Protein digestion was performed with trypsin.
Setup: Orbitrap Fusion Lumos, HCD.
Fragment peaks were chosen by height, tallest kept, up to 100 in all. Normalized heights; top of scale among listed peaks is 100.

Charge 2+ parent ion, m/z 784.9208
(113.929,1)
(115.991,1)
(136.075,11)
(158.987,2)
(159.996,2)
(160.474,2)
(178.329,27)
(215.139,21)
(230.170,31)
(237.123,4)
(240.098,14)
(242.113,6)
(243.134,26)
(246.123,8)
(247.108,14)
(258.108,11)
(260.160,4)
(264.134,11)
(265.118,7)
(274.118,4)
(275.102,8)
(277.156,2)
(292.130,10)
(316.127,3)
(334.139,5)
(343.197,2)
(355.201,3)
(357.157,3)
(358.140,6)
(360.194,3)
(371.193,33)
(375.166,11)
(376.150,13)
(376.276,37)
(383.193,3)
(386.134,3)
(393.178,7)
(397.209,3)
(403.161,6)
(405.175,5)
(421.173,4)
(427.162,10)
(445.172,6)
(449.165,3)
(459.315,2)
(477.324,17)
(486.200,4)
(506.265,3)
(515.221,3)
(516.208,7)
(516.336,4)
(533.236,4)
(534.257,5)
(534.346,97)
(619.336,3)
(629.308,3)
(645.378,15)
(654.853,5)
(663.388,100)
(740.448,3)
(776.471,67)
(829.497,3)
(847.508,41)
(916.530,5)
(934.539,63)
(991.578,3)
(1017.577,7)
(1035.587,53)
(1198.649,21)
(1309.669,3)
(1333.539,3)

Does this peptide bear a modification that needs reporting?
Yes. Present: a TMT 6/10/11-plex tag on K12.

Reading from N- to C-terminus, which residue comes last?
Lysine (K)

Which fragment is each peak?
  376.276 y1 +K[+229.1629]
  477.324 y2 +T
  534.346 y3 +G
  663.388 y4 +E
  776.471 y5 +I
  847.508 y6 +A
  934.539 y7 +S
  1035.587 y8 +T
  1198.649 y9 +Y
  243.134 b2 +LE
  371.193 b3 +Q
  534.257 b4 +Y
  459.315 y2-H2O
  516.336 y3-H2O
  645.378 y4-H2O
  829.497 y6-H2O
  916.530 y7-H2O
  1017.577 y8-H2O
  654.853 y10-H2O 2+
  215.139 a2
  343.197 a3
  237.123 int YT-CO
  240.098 int EQ-H2O
  247.108 int YT-H2O
  258.108 int EQ
  264.134 int QY-CO
  265.118 int YT
  292.130 int QY
  375.166 int QYT-H2O
  393.178 int QYT
  403.161 int EQY-H2O
  421.173 int EQY
  136.075 Imm-Y
  230.170 cleaved tag

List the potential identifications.
LEQYTSAIEGTK[+229.1629]
Posterior probability: 99%
Other possibilities: -

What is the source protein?
Caldesmon (CALD1, Q05682), residues 679 to 690.

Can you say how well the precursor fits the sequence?
By calculation the m/z is 784.9221, which means an error of -1.7 ppm.

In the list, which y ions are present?
y1, y2, y3, y4, y5, y6, y7, y8 and y9.